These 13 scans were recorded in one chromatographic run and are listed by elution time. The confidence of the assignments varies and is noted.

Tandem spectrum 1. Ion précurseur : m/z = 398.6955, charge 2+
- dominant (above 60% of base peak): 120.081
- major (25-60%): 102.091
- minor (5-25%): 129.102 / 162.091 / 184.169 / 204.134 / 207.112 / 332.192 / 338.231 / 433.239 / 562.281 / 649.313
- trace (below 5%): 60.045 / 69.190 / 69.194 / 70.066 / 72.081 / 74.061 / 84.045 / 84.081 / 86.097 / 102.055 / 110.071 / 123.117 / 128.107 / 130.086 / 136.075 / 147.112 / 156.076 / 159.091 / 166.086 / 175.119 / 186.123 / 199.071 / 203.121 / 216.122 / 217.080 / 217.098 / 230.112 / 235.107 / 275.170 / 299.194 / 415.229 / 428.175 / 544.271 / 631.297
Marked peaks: y1 (147.112), y2 (204.134), y5 (562.281), y6 (649.313), b2 (235.107), y1-H2O (129.102), y1-NH3 (130.086), y2-H2O (186.123), y5-H2O (544.271), y6-H2O (631.297), b2-H2O (217.098), a2 (207.112), immonium S (60.045), immonium K-NH3 (84.081), immonium F (120.081)
Shortlist:
* FSDDKGK (uncertain, 45%)
* AYTEANK (outside chance, 10%)

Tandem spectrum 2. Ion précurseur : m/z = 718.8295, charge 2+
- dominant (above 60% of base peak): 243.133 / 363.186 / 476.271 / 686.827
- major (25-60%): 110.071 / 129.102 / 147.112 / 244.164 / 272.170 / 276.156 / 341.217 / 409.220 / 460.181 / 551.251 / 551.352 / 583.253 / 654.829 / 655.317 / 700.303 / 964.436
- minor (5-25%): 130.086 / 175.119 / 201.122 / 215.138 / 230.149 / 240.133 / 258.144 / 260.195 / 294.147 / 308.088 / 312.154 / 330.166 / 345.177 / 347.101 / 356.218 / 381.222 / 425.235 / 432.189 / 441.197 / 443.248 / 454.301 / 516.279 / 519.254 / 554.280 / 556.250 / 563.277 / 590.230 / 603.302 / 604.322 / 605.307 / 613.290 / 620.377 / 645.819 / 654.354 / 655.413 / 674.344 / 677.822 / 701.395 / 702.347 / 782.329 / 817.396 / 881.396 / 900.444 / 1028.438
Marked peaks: y1 (147.112), y2 (294.147), y8 (782.329), y9 (881.396), y9^2 (441.197), y10 (1028.438), y11^2 (583.253), b4 (409.220), b5 (556.250), b6 (655.317), y1-H2O (129.102), y1-NH3 (130.086), y2-CH4SO (230.149), y9-CH4SO (817.396), y9-H2O^2 (432.189), y10-CH4SO (964.436), y11-CH4SO^2 (551.251), a3 (244.164), a4 (381.222), prec-CH4SO^2 (686.827), immonium H (110.071)
Shortlist:
* ASLHM[Oxidation]VSDAAGSM[Oxidation]K (probable, 90%)
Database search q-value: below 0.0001; Taxon: Danio rerio; Order not shown by the fragments: A1-L3, S7-S12

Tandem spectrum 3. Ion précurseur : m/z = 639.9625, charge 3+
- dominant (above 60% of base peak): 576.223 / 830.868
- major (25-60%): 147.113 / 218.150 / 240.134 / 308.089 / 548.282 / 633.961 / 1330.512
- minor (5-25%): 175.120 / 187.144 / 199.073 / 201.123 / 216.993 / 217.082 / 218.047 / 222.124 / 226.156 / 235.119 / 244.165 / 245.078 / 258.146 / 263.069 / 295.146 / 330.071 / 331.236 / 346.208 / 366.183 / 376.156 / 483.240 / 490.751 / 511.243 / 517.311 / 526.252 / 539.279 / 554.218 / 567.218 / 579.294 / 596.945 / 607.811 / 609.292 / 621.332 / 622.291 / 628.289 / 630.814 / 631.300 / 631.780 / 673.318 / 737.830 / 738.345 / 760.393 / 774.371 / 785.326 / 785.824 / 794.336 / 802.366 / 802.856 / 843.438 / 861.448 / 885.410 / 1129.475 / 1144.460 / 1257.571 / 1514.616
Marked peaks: y1 (147.113), y2 (218.150), y3 (331.236), y12^2 (673.318), y13^2 (737.830), y14^2 (802.366), y15^2 (830.868), y16^3 (596.945), b2 (258.146), b14^2 (794.336), y2-NH3 (201.123), b2-H2O (240.134), b14-H2O^2 (785.326), b14-NH3^2 (785.824), prec-H2O^3 (633.961)
Shortlist:
* EKGEESGRPEEDEDLAK (probable, 90%)
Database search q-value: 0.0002; Taxon: Danio rerio; Order not shown by the fragments: S6-D14

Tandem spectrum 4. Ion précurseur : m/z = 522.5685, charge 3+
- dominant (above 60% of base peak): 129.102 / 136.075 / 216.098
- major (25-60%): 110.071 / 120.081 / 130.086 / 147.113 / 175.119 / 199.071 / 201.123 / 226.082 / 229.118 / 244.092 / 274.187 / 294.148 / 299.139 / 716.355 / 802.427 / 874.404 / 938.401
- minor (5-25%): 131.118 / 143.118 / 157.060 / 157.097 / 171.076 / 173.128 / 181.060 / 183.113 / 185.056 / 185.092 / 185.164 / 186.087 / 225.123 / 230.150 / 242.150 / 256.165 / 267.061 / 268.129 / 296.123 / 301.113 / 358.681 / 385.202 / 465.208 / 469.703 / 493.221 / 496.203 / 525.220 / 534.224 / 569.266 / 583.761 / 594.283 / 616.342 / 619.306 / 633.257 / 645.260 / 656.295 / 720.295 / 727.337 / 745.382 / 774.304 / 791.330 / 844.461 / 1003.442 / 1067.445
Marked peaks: y1 (147.113), y2 (294.148), y4 (496.203), y5 (633.257), y6 (720.295), y7 (791.330), y8 (938.401), y8^2 (469.703), y9 (1067.445), y9^2 (534.224), y10^2 (583.761), b2 (244.092), b3 (301.113), y1-H2O (129.102), y1-NH3 (130.086), y2-CH4SO (230.150), y5-CH4SO (569.266), y6-CH4SO (656.295), y7-CH4SO (727.337), y7-NH3 (774.304), y8-CH4SO (874.404), y9-CH4SO (1003.442), y9-H2O^2 (525.220), b2-H2O (226.082), a2 (216.098), int GVV (256.165), immonium H (110.071), immonium F (120.081)
Shortlist:
* NEGVVEFASHSDM[Oxidation]K (secure, 99%)
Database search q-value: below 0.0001; Taxon: Danio rerio; Order not shown by the fragments: N1-E2, S11-D12

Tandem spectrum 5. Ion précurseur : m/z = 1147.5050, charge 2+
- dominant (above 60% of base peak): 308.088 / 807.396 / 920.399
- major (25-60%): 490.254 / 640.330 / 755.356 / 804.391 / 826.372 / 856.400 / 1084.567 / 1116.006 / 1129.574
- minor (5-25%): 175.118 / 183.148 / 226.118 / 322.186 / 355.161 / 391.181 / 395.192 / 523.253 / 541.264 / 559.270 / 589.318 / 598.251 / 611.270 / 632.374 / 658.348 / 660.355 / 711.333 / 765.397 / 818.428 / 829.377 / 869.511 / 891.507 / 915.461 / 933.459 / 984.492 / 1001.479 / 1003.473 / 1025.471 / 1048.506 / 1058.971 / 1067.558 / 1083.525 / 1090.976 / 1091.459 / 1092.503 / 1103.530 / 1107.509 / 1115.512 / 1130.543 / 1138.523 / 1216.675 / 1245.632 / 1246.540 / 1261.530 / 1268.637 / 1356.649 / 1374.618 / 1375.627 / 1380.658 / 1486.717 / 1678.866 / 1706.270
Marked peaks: y3 (395.192), y5 (611.270), y8 (920.399), y9 (1048.506), y18^2 (1090.976), b6 (711.333), b10 (1246.540), b11 (1374.618), y18-CH4SO^2 (1058.971), b7-H2O (856.400), a2 (183.148), prec-CH4SO^2 (1115.512), prec-H2O^2 (1138.523), prec-CH4SO^2+i (1116.006), b11+i (1375.627)
Shortlist:
* IPQENEYENEKPPDSETKM[Oxidation] (probable, 90%)
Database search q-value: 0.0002; Taxon: Danio rerio; Order not shown by the fragments: P2-E6, Y7-E10, P12-D14, S15-E16, T17-M19

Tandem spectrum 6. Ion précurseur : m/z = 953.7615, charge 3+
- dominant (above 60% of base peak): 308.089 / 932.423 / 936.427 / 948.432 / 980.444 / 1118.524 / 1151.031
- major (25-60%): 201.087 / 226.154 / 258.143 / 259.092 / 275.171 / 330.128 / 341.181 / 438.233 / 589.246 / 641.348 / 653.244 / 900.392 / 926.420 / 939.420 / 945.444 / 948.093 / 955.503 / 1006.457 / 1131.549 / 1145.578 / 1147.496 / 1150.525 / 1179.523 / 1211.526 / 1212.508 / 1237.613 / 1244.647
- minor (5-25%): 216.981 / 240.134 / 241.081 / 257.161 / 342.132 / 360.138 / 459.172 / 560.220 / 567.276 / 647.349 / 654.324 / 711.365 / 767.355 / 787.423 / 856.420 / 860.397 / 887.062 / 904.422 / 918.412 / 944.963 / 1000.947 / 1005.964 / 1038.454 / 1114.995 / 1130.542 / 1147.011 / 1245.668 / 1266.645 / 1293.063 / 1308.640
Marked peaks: y2 (275.171), y3 (438.233), y4 (567.276), y17^2 (980.444), y20^2 (1150.525), y23^3 (887.062), b2 (201.087), b3 (330.128), b4 (459.172), b5 (560.220), b8 (900.392), b18^2 (936.427), b19^2 (1000.947), b21^2 (1147.011), b22^2 (1211.526), b23^2 (1293.063), y2-H2O (257.161), y2-NH3 (258.143), y20-CH4SO^2 (1118.524), b7-H2O (767.355), prec-CH4SO^3 (932.423), prec-NH3^3 (948.093), int PAA (240.134), int PKD (341.181), int EET-H2O (342.132), int EET (360.138), prec-NH3^3+i (948.432), y20^2+i (1151.031)
Shortlist:
* AEEETPKDPAAAAGM[Oxidation]TREEYEEYQK (probable, 90%)
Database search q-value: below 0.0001; Taxon: Danio rerio; Order not shown by the fragments: A1-E2, P6-D8, P9-E18, Y20-E21, Q24-K25

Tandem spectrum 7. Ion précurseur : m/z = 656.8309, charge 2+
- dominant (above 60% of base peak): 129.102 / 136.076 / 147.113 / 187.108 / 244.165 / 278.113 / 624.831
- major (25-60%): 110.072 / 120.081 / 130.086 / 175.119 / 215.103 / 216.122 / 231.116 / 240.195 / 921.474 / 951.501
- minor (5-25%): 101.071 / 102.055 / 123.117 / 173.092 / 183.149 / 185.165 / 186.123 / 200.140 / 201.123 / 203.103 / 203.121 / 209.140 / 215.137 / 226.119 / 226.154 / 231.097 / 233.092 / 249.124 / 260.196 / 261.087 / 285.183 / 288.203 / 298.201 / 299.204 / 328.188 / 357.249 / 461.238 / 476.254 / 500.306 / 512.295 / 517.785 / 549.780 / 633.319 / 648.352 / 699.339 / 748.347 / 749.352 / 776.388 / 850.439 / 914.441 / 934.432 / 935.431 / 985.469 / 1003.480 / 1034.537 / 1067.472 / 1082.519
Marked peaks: y1 (175.119), y4 (512.295), y9 (951.501), y9^2 (476.254), b2 (231.116), a2 (203.121), immonium H (110.072)
Shortlist:
* MVMPGGIDVHTR (probable, 90%)
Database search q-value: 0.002; Taxon: Danio rerio; Order not shown by the fragments: M1-V2, P4-D8, V9-T11
Probable co-eluting peptide: YNVWDTAGQEK [z=2] - y1 (147.113), b2 (278.113), y4 (461.238), y6 (633.319), y7 (748.347), y8 (934.432)

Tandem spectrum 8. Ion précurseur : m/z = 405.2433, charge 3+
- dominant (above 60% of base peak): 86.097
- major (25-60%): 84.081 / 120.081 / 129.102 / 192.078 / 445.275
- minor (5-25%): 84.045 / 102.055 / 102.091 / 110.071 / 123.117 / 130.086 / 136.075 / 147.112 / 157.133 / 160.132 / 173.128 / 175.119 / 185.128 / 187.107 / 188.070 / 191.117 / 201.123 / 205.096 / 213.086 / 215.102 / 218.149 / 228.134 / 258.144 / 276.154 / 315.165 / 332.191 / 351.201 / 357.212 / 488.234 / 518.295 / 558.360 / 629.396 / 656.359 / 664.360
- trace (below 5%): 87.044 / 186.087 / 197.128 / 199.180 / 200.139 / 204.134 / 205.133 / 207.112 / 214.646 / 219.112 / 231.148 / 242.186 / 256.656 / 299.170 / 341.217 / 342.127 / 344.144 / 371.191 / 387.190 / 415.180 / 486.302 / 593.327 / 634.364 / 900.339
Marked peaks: y1 (147.112), y2 (218.149), y3 (332.191), y4 (445.275), y5 (558.360), y6 (629.396), b2 (242.186), b3 (357.212), b6 (656.359), y1-H2O (129.102), y1-NH3 (130.086), y2-H2O (200.139), y2-NH3 (201.123), y3-NH3 (315.165), int LNA (299.170), int LLN (341.217), int DVE (344.144), int DVEA (415.180), immonium E-H2O (84.045), immonium K-NH3 (84.081), immonium L/I (86.097), immonium E (102.055)
Shortlist:
* LKDVEALLNAK (secure, 99%)
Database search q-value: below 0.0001; Taxon: Danio rerio; Order not shown by the fragments: L1-K2, V4-E5

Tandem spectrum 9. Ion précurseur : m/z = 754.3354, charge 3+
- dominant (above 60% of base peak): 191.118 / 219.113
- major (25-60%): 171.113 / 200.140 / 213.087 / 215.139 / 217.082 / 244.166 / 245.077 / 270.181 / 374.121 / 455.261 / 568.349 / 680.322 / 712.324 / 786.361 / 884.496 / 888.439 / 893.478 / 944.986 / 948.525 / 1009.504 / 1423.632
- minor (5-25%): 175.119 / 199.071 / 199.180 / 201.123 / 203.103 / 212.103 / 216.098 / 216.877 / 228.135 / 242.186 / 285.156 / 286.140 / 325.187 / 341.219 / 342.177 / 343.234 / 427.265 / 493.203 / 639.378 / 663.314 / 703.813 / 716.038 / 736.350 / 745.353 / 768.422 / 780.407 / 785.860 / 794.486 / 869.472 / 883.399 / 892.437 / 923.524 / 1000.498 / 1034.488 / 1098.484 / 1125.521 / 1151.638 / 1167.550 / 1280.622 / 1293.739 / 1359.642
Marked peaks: y7 (883.399), y9 (1098.484), y12 (1423.632), y12^2 (712.324), y13^2 (785.860), b2 (219.113), y12-CH4SO (1359.642), y12-CH4SO^2 (680.322), y12-NH3^2 (703.813), a2 (191.118), int AVD (286.140), int DEE (374.121), y13^2+i (786.361)
Shortlist:
* FAVDEEFPDLSQHNNHM[Oxidation]SK (probable, 90%)
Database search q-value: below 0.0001; Taxon: Danio rerio; Order not shown by the fragments: F1-A2, V3-E6, P8-L10, S11-Q12, H13-K19

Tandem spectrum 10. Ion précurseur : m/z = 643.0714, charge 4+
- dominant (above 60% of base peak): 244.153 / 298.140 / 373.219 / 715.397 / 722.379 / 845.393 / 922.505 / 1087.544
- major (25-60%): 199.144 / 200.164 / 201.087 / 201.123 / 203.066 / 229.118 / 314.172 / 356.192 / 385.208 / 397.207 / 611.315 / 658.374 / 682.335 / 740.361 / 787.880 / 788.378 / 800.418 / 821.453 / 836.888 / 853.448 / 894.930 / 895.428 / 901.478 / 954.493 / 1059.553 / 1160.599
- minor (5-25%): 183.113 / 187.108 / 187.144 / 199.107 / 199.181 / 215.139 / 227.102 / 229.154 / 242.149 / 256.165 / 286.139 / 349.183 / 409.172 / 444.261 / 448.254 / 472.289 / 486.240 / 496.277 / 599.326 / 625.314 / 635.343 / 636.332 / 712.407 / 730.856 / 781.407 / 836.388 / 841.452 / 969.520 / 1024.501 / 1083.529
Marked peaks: y3 (373.219), y4 (472.289), y5 (635.343), y6 (722.379), y7 (821.453), y8 (922.505), y9 (1059.553), y10 (1160.599), y13^2 (730.856), y14^2 (787.880), y15^2 (845.393), y16^2 (894.930), b3 (256.165), b4 (385.208), b7 (682.335), b8 (781.407), y3-NH3 (356.192), y11-NH3^2 (636.332), y15-H2O^2 (836.388), y15-NH3^2 (836.888), int EPA (298.140), int VVD (314.172), int VEPA (397.207), int PAEVV (496.277), y14^2+i (788.378), y16^2+i (895.428)
Shortlist:
* GVVEPAEVVDNGDQTHTVSYVPTR (secure, 99%)
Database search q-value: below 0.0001; Taxon: Danio rerio; Order not shown by the fragments: G1-V3, P5-E7, G12-Q14, P22-R24

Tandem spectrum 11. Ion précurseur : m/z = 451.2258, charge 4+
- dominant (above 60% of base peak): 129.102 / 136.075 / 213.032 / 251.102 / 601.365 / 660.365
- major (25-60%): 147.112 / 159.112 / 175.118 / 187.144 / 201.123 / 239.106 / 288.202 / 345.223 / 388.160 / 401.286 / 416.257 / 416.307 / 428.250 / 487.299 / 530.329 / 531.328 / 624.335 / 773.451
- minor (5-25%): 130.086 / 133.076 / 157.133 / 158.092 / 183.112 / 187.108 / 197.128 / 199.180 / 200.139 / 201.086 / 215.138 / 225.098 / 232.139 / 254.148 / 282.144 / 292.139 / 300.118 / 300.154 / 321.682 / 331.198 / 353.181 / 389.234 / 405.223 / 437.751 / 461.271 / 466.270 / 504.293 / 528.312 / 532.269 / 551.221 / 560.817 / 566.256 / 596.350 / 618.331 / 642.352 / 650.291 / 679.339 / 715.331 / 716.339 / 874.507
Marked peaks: y1 (147.112), y4 (531.328), y5 (660.365), y6 (773.451), y7 (874.507), y7^2 (437.751), y1-H2O (129.102), y1-NH3 (130.086), y3-NH3^2 (200.139), y5-H2O (642.352), y5-H2O^2 (321.682), a2 (251.102), int YSH (388.160), int YSHY (551.221), immonium Y (136.075)
Shortlist:
* DYSHYYVTIEDLRK (probable, 90%)
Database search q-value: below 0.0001; Order not shown by the fragments: D1-V7, D11-R13

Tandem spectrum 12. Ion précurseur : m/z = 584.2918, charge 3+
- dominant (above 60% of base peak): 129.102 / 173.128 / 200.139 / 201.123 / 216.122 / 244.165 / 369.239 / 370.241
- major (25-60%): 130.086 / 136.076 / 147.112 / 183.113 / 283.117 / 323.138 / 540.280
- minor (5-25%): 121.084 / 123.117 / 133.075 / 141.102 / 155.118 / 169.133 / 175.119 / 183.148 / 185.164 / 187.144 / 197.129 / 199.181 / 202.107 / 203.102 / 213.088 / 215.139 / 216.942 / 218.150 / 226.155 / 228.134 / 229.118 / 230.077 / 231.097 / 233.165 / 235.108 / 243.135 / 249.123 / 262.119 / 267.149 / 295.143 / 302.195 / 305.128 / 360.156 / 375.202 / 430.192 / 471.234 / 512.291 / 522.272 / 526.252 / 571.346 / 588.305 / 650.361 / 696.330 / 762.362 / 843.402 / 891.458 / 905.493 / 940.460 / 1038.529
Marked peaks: y1 (147.112), y2 (244.165), y5 (571.346), b2 (201.123), b4 (430.192), y1-H2O (129.102), y1-NH3 (130.086), y2-H2O (226.155), b2-H2O (183.113), b5-NH3 (526.252), a2 (173.128)
Shortlist:
* SLDNIVEDFM[Oxidation]IVDPK (probable, 90%)
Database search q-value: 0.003; Taxon: Danio rerio; Order not shown by the fragments: S1-L2, D3-N4, I5-M10, I11-D13

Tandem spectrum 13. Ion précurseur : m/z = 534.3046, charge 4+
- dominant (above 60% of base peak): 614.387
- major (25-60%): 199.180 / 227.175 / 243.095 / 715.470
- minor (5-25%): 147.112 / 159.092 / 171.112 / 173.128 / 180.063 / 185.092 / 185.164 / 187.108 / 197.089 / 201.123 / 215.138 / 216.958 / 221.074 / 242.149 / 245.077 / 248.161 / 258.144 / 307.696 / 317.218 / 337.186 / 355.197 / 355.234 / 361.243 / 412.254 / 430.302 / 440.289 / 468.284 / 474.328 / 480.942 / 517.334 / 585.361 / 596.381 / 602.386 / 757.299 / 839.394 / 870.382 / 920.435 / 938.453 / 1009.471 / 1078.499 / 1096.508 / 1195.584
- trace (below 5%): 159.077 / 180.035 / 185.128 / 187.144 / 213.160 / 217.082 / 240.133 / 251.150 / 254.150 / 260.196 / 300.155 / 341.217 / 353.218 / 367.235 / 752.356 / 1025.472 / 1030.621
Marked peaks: y1 (147.112), y2 (260.196), y3 (317.218), y4 (430.302), y5 (517.334), y6 (614.387), y6^2 (307.696), b2 (227.175), y6-H2O (596.381), a2 (199.180), int VSA-H2O (240.133), int VSA (258.144), int AVPS (355.197), int PSLGI (468.284), immonium W (159.092)
Shortlist:
* ILVSAEDVLHSWAVPSLGIK (probable, 90%)
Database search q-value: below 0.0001; Taxon: Danio rerio; Order not shown by the fragments: V3-V14
Probable co-eluting peptide: GLGTDEDSILQLLTK [z=3] - b2 (171.112), y2 (248.161), y3 (361.243), y4 (474.328), y5 (602.386), y6 (715.470)

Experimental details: Taxon: Danio rerio. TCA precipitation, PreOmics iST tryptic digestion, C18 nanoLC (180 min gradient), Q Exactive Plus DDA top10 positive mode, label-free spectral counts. Sample details: material: whole brain homogenate. Digested with trypsin.